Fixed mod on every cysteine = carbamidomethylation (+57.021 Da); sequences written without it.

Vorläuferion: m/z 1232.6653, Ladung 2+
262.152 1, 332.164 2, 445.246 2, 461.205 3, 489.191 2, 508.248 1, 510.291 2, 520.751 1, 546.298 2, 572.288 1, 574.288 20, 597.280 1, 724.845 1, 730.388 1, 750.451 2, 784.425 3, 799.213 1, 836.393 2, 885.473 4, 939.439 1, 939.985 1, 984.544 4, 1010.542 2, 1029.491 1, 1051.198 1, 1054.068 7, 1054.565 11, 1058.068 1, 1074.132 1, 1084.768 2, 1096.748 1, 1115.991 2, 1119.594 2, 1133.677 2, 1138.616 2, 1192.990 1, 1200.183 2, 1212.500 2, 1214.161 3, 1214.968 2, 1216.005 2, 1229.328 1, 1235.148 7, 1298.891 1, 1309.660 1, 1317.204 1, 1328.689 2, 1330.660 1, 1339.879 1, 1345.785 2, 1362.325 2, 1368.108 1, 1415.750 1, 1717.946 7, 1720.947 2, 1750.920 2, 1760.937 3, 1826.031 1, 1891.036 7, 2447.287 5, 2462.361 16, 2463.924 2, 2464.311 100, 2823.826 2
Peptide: IAM[+15.9949]LEPLTVDLNPQYYLLVSR
Probability correct: 90%
Next best: nothing close
Elemental formula: C113H182N26O33S
Calculated mass: 2463.3083 Da
Precursor error: +3.1 ppm
Bond coverage: 9 of 20
Protein: KIF-binding protein (Kifbp, Q6ZPU9)
Location: 447-467
Measured neutral mass: 2463.316 Da
Order not shown by the fragments: I1-M3, P6-L7, D10-N12, P13-Y15, Y16-V19, S20-R21
Peaks accounted for:
262.152 → y_2
332.164 → b_3
445.246 → b_4
510.291 → b_5-CH4SO
546.298 → a_5
574.288 → b_5
750.451 → y_6
784.425 → b_7
885.473 → b_8
984.544 → b_9
1010.542 → y_17(2+)
1058.068 → y_18-H2O(2+)
1138.616 → y_9
1309.660 → b_12-NH3
1891.036 → y_16
2464.311 → precursor

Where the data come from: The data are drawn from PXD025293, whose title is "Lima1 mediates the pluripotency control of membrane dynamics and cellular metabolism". Sample: Mus musculus. The peptides come from proteins digested with trypsin. Acquired on timsTOF Pro. Fragment peaks have been charge-reduced to 1+ wherever their charge could be determined.